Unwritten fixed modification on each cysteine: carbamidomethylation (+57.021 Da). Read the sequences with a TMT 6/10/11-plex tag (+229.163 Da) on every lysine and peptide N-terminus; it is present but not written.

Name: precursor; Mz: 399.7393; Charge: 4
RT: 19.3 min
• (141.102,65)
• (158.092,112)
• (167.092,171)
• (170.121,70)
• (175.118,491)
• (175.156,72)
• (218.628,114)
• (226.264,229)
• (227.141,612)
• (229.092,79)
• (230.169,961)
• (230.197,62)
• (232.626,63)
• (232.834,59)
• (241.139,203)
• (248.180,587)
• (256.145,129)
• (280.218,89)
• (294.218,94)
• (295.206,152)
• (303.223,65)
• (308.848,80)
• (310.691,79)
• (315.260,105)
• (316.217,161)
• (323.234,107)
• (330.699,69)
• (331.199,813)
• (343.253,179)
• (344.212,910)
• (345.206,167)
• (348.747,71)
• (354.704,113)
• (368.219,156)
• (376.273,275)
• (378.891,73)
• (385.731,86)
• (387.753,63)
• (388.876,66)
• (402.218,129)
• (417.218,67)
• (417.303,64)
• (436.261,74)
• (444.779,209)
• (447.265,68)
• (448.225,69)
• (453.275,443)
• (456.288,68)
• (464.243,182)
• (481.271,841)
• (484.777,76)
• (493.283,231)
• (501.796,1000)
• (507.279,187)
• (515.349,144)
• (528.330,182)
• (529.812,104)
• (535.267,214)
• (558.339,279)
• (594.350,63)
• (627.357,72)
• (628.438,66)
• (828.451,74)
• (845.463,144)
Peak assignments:
ion	m/z
y1 +R	175.118
y3++ +LK	323.234
y4++ +E	387.753
y5++ +N	444.779
y6++ +N	501.796
y7++ +I	558.339
b1 +N	344.212
b2 +H	481.271
b2++	241.139
b3 +I	594.350
b4++ +N	354.704
y1-NH3	158.092
y2-NH3	515.349
y3-NH3	628.438
y5-NH3++	436.261
y6-NH3++	493.283
b2-NH3	464.243
b2-NH3++	232.626
a1	316.217
a2	453.275
internal NN	229.092
whole tag	230.169
Matches:
- NHINNELKR - 99%
Mods: only the fixed ones | Calculated mass: 1594.9309 Da | Error: -1.8 ppm | Intensity explained: 52% | Bonds covered: 7 of 8 | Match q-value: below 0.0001 | Residues whose order the peaks leave open: L7-K8

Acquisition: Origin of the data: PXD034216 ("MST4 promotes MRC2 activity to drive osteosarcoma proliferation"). Organism of origin: Homo sapiens. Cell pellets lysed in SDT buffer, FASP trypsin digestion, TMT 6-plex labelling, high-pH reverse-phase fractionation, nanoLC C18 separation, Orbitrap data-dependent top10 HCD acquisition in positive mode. Recorded for this sample: strain: SaOS-2; material: osteosarcoma cells; tmt mix: MST4 overexpression and empty vector control, three replicates each. Peptides were generated by digestion with trypsin. Run on Orbitrap Fusion, fragmented with HCD.